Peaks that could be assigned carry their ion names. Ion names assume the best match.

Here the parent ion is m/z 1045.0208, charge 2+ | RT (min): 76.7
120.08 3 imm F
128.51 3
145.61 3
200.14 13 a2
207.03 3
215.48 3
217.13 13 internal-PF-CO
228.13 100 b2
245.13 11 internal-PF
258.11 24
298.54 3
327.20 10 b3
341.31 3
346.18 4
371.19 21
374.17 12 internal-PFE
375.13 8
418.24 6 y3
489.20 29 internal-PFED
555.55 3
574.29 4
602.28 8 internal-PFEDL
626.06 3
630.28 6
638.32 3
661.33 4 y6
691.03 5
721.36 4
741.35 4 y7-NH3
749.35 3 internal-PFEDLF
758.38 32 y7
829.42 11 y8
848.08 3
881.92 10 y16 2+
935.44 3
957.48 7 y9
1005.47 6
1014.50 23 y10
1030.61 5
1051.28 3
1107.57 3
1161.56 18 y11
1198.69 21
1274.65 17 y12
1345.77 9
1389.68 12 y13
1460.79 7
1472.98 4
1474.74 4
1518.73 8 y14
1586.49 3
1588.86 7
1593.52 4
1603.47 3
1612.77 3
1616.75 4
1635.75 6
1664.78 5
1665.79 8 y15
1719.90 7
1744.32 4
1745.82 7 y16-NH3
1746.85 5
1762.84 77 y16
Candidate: [+43.0058]-ALVPFEDLFGQAPGGERDK, very high
Formula: C93H141N25O30; Monoisotopic mass: 2088.0276 Da; Precursor mass error: -0.3 ppm; Explained intensity: 67%; Taxon: Homo sapiens; Measured neutral mass: 2088.027 Da; Residues the ladder does not order: A1-L2, G14-E16, R17-K19

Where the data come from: The sample derives from Homo sapiens. Recorded for this sample: clinical group: histologically normal; time: adult; material: CD4+ T cells; extract: basic reversed-phase peptide fractionation; method: basic reversed-phase fractionation, LTQ Orbitrap Elite; fraction: 13. Digest: trypsin. The fragments were produced by HCD.